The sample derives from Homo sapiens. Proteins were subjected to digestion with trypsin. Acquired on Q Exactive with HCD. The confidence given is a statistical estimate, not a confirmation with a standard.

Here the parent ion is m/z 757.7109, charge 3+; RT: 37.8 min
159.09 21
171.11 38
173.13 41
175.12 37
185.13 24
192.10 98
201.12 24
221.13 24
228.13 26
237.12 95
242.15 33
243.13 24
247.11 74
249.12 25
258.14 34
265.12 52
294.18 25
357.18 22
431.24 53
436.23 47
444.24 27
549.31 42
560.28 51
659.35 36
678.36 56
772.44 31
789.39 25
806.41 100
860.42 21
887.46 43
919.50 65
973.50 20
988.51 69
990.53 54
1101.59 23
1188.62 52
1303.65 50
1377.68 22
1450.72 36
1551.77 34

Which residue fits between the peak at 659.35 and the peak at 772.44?
The gap amounts to 113.09; the matching residue is leucine or isoleucine (L/I) at residue mass 113.08.

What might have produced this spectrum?
YTVGGLETFDSLTDLVEHFK
P(correct): 99%

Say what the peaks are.
237.12: a2
247.11: b2-H2O
988.51: y8
431.24: y3
265.12: b2
1188.62: y10
560.28: y4
1303.65: y11
887.46: y7
173.13: int. TV-CO
659.35: y5
1450.72: y12
1551.77: y13
772.44: y6
228.13: int. GGL
249.12: int. TF
294.18: y2
201.12: int. TV
221.13: int. TF-CO
243.13: int. LE
1101.59: y9
357.18: int. GGLE
Probably mixed in: GLSMAATFIGNNTAIQEIFNR, charge 3, m/z 756.72; its peaks: b2 171.11, y1 175.12, b3 258.14, y3 436.23, y4 549.31, y5 678.36, y6 806.41, y7 919.50, y8 990.53